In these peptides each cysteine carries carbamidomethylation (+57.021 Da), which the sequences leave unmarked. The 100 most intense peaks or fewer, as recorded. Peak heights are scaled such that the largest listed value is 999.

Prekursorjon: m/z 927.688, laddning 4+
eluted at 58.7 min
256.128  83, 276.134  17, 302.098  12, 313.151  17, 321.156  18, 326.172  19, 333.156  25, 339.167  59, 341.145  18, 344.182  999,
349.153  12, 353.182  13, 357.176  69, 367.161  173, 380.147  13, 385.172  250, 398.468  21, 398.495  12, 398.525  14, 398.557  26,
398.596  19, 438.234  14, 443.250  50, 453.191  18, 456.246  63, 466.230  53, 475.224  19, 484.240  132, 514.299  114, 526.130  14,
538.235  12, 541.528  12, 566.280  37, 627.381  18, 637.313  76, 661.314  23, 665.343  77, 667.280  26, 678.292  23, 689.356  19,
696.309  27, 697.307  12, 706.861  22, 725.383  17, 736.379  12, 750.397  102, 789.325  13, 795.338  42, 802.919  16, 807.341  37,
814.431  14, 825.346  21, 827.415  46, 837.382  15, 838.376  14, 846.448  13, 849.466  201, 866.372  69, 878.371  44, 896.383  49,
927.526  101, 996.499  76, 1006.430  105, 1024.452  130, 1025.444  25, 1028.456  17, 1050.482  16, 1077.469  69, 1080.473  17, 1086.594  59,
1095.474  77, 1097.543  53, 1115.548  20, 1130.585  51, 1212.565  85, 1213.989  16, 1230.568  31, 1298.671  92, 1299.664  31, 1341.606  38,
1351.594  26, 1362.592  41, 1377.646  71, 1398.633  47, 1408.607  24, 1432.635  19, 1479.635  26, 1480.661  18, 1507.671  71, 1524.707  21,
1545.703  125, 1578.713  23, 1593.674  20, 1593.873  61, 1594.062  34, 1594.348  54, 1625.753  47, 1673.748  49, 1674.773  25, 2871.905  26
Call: IAPSHMLVM(+15.99)TDEGFQIAGAAEGGGHSAASAPGTEVPVE, probability 90%
Calculated monoisotopic mass: 3706.7243 Da
Intensity explained: 49%
Cleavages seen: 13 of 37
Residues the ladder does not order: I1-M6, I16-A30, P31-E34, P36-E38
Identified fragments:
  344.182 y3 +PVE
  443.250 y4 +V
  827.415 y8
  637.313 b6
  750.397 b7 +L
  849.466 b8 +V
  996.499 b9 +M(+15.99)
  1097.543 b10 +T
  1212.565 b11 +D
  1341.606 b12 +E
  1398.633 b13 +G
  1545.703 b14 +F
  1673.748 b15 +Q
  837.382 b15++
  326.172 y3-H2O
  1432.635 b30-NH3++
  1480.661 b31-H2O++
  256.128 internal APS
  302.098 internal DEG
  313.151 internal SAPG
  333.156 internal GFQ
  385.172 internal PGTE
  453.191 internal PSHM
  484.240 internal PGTEV
  665.343 internal PSHMLV

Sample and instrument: Organism(s): Schistosoma mansoni. Recorded for this sample: material: esophageal fragment; time: adult, 45 days after mouse infection. The peptides come from proteins digested with trypsin.